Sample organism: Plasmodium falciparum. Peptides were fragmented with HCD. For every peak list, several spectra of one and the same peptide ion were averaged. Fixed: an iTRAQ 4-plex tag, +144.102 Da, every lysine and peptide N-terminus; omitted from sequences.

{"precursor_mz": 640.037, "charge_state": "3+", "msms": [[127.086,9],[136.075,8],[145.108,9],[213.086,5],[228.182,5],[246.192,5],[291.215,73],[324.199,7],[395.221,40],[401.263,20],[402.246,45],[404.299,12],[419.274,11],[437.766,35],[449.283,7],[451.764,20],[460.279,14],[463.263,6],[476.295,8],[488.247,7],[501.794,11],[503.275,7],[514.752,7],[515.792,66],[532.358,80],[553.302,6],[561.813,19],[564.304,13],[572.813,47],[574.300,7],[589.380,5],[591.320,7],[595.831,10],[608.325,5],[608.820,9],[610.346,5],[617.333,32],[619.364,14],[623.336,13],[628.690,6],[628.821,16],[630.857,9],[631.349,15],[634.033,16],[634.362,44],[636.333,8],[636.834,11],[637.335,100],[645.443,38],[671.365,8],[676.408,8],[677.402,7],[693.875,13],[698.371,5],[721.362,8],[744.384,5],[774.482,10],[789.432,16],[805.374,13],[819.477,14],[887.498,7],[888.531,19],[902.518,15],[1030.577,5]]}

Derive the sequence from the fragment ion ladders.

Since the precursor at m/z 640.037 has charge 3+, its neutral mass is 1917.089 Da.

The y series goes from the C-terminus, and its starting value is water plus a proton (19.018):
y1 291.215: +272.197 = K(+144.10)
y2 419.274: +128.059 = Q
y3 532.358: +113.084 = L/I
y4 645.443: +113.085 = L/I
y5 774.482: +129.039 = E
y6 888.531: +114.049 = N
Step from the final y ion to the whole peptide (MH+): 1029.57 = residues left unassigned

Stepping through the b ions from the N-terminus, beginning from a proton (1.007):
b? 789.432: +788.425 = residues left unassigned
b? 902.518: +113.086 = L/I
b? 1030.577: +128.059 = Q

Reading, N- to C-terminus: [788.425 Da]LQNELLQK (unresolved stretches are given as masses). L stands for leucine or isoleucine, which have the same mass.

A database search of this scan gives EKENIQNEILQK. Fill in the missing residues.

788.425: [+144.1021]-EK[+144.1021]EN, 788.427 by calculation
The whole peptide comes to 1917.090 Da, against 1917.089 measured.

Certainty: confident, 99%
Peak assignments:
intact tag	145.108
y1	291.215
b4^2+	395.221
y2-18	401.263
y2-17	402.246
y2	419.274
b5^2+	451.764
b6^2+	515.792
y3	532.358
b7-17^2+	564.304
b7^2+	572.813
b8-17^2+	628.821
precursor-18^3+	634.033
precursor-17^3+	634.362
b8^2+	637.335
y4	645.443
b9^2+	693.875
y5	774.482
b4	789.432
y6	888.531
b5	902.518
b6	1030.577